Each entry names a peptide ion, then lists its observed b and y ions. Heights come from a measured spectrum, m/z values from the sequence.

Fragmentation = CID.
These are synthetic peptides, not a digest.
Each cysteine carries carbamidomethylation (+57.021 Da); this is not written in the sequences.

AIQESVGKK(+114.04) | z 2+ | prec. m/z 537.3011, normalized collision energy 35
185.128	6	b2
261.156	9	y1
313.187	8	b3
381.211	4	y6 2+
389.251	10	y2
407.227	6	b8 2+
442.230	15	b4
445.241	54	y7 2+
446.272	36	y3
501.783	11	y8 2+
529.262	100	b5
545.341	10	y4
628.330	6	b6
632.373	29	y5
685.352	4	b7
761.415	23	y6
813.446	7	b8
889.474	23	y7

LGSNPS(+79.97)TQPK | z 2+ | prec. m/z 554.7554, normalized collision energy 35
171.113	4	b2
244.166	34	y2
258.145	8	b3
369.165	28	y6 2+
372.188	55	b4
426.187	8	y7 2+
469.241	5	b5
469.703	16	y8 2+
473.272	8	y4
498.213	24	y9 2+
636.239	2	b6
640.270	31	y5
737.323	100	y6
851.366	9	y7
865.345	19	b8
938.398	8	y8
962.398	2	b9
995.419	5	y9

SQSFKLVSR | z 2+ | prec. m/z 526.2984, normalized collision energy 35
175.119	5	y1
216.098	27	b2
262.151	16	y2
301.703	4	y5 2+
303.130	10	b3
361.219	25	y3
375.237	2	y6 2+
418.753	62	y7 2+
450.198	2	b4
474.303	70	y4
482.782	10	y8 2+
578.293	3	b5
602.398	42	y5
691.377	11	b6
749.467	42	y6
790.446	10	b7
836.499	100	y7
877.478	4	b8

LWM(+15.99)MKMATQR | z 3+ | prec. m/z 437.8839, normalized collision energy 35
159.092	2	Imm-W
175.119	4	y1
300.171	19	b2
303.178	5	y2
353.674	13	b5 2+
367.703	5	y6 2+
404.225	17	y3
419.195	31	b6 2+
447.206	5	b3
454.713	3	b7 2+
475.262	25	y4
505.237	2	b8 2+
506.740	98	y8 2+
569.266	2	b9 2+
578.247	3	b4
599.780	100	y9 2+
606.303	15	y5
706.341	3	b5
734.398	1	y6

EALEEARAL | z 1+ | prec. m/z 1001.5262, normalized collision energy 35
359.240	3	y3
430.277	72	y4
443.214	5	b4
559.320	51	y5
572.256	4	b5
643.293	25	b6
688.362	5	y6
799.394	78	b7
801.446	10	y7
870.432	48	b8
872.484	100	y8

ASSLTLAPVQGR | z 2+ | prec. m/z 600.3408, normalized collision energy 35
232.140	2	y2
359.193	2	b4
360.199	3	y3
460.240	7	b5
477.790	1	y9 2+
521.306	4	y10 2+
556.320	100	y5
573.324	24	b6
627.357	80	y6
644.361	25	b7
740.441	25	y7
741.414	7	b8
840.483	1	b9
841.489	18	y8
954.573	2	y9
968.541	2	b10

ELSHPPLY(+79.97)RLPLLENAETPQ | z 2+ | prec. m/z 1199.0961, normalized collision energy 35
345.177	1	y3
467.225	6	b4
474.219	2	y4
545.257	4	y5
659.299	6	y6
692.345	2	b11 2+
774.414	2	b7
788.342	18	y7
805.429	5	b13 2+
868.935	4	y14 2+
869.950	6	b14 2+
901.426	10	y8
917.461	11	y15 2+
962.490	6	b16 2+
965.987	100	y16 2+
1014.510	3	y9
1017.444	37	b8
1034.517	28	y17 2+
1077.535	9	b18 2+
1078.033	34	y18 2+
1111.563	32	y10
1126.062	4	b19 2+
1134.575	2	y19 2+
1173.545	25	b9
1224.647	10	y11
1286.629	16	b10
1380.748	4	y12
1496.766	2	b12
1609.850	9	b13
1623.778	3	y13
1738.893	9	b14
1833.915	6	y15
1923.973	2	b16
1930.967	41	y16

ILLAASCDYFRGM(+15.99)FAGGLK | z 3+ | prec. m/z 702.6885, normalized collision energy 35
227.175	6	b2
340.259	3	b3
411.297	3	b4
476.755	2	y9 2+
482.334	3	b5
550.289	2	y10 2+
631.821	2	y11 2+
655.832	2	b11 2+
684.342	5	b12 2+
689.335	2	y12 2+
729.396	2	b7
769.350	9	y13 2+
812.866	28	y14 2+
848.385	38	y15 2+
883.903	49	y16 2+
940.445	100	y17 2+
980.476	1	b18 2+
996.987	5	y18 2+

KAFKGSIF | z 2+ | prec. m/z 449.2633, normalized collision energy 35
166.086	31	y1
200.139	5	b2
276.163	3	y5 2+
279.170	6	y2
347.208	12	b3
349.697	2	y6 2+
366.202	2	y3
366.724	46	b7 2+
385.216	2	y7 2+
423.224	4	y4
475.303	12	b4
532.324	6	b5
551.319	8	y5
619.356	5	b6
698.387	48	y6
732.440	38	b7
769.424	100	y7